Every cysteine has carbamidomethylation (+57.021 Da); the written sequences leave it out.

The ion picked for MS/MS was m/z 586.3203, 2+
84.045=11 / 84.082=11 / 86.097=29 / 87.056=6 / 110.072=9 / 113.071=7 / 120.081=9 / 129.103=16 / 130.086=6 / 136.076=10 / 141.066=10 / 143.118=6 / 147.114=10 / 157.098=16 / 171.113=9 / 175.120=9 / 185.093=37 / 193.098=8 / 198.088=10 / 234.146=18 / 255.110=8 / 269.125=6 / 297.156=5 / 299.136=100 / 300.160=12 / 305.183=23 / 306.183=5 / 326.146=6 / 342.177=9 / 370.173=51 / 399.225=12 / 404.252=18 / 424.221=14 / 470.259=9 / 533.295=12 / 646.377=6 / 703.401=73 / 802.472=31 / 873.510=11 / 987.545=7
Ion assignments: Imm-E-H2O 84.05; Imm-K-NH3 84.08; Imm-L/I 86.10; Imm-N 87.06; y1-H2O 129.10; y1-NH3 130.09; internal AV-CO 143.12; y1 147.11; a2 157.10; internal AV 171.11; b2 185.09; y2 234.15; b3 299.14; y3 305.18; a4 342.18; b4 370.17; internal VGLE 399.23; y4 404.25; y5 533.30; y6 646.38; y7 703.40; y8 802.47; y9 873.51; y10 987.55
Possible identities:
- (+26)-TGNAVGLEVASK (confidence 0.90)
PTMs: an acetaldehyde adduct on the N-terminus; Calculated monoisotopic mass: 1170.6245 Da; Bond coverage: 10 of 11; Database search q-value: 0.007; Observed mass: 1170.626 Da; Order not fixed by the main ion series: T1-G2

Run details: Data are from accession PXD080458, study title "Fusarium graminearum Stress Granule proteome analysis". The sample was prepared from Fusarium graminearum. The digest was prepared with trypsin. The mass spectrometer was Q Exactive.